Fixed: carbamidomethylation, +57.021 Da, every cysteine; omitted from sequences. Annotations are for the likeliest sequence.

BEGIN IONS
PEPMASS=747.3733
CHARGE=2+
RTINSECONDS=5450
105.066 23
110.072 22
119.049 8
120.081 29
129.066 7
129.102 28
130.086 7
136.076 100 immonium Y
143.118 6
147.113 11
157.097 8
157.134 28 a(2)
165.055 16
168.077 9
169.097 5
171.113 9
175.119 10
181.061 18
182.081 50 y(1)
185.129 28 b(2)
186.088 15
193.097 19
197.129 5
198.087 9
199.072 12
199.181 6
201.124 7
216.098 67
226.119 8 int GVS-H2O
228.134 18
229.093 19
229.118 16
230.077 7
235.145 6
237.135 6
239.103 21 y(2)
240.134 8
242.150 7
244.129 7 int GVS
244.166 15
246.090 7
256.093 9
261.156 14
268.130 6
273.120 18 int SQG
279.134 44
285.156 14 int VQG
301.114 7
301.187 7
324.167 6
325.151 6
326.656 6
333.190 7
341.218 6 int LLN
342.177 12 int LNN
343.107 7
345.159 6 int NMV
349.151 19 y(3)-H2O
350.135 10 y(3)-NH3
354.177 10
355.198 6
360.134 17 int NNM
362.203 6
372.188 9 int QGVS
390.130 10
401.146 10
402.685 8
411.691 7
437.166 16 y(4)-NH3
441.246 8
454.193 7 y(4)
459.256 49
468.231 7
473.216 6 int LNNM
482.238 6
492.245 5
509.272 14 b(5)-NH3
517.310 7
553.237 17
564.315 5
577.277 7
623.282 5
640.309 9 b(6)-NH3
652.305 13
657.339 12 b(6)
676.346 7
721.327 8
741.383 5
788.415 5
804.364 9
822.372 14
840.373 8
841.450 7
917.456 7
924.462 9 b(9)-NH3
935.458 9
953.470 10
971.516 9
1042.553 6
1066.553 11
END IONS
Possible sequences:
1. ALLNNMVQGVSQGY: 90%
Calculated monoisotopic mass: 1492.7344 Da; Share of listed intensity explained: 32%; Cleavages seen: 5 of 13; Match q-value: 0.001; From protein: Large ribosomal subunit protein uL6 (rplF, Q99S36); Observed mass: 1492.732 Da; Cleavage: one end was not made by the enzyme; Residues the ladder does not order: A1-L2, L3-M6, V7-V10, S11-Q12

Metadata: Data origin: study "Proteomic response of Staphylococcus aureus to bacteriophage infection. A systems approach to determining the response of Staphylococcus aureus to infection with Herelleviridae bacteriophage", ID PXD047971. In terms of species, the sample is from Staphylococcus aureus. Sample details: strain: SA191REV (sequence type 239); material: cells; medium: LB. Protease used: trypsin. Acquisition instrument: Q Exactive HF.